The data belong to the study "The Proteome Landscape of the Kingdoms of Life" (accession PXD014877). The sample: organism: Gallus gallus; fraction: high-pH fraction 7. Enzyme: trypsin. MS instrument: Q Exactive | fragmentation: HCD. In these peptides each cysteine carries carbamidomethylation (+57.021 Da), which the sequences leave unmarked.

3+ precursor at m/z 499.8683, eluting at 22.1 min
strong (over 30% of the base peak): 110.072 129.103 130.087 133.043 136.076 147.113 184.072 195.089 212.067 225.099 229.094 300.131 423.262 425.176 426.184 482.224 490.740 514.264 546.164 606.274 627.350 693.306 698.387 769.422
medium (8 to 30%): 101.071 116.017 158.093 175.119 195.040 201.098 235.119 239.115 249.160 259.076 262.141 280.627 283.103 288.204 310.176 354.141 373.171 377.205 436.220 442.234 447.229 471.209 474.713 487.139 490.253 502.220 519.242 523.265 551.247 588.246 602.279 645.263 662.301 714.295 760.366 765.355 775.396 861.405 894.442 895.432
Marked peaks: 147.113 y1; 262.141 y2; 519.242 y4; 606.274 y5; 693.306 y6; 225.099 b2; 354.141 b3; 425.176 b4; 588.246 b5; 645.263 b6; 129.103 y1-H2O; 130.087 y1-NH3; 373.171 y3-H2O; 502.220 y4-NH3; 101.071 immonium Q; 110.072 immonium H; 133.043 immonium C(cam); 136.076 immonium Y
Interpretation: SHEAYGCSSQEDK
Estimated probability: 99%
Modifications: only the fixed ones | Mass error: -0.5 ppm | Bond coverage: 10 of 12 | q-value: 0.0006 | Protein match: Elongin-A (TCEB3, Q5ZID8) | Position in protein: 146-158 | Protein's organism: Gallus gallus | Order not fixed by the main ion series: S1-H2, Q10-E11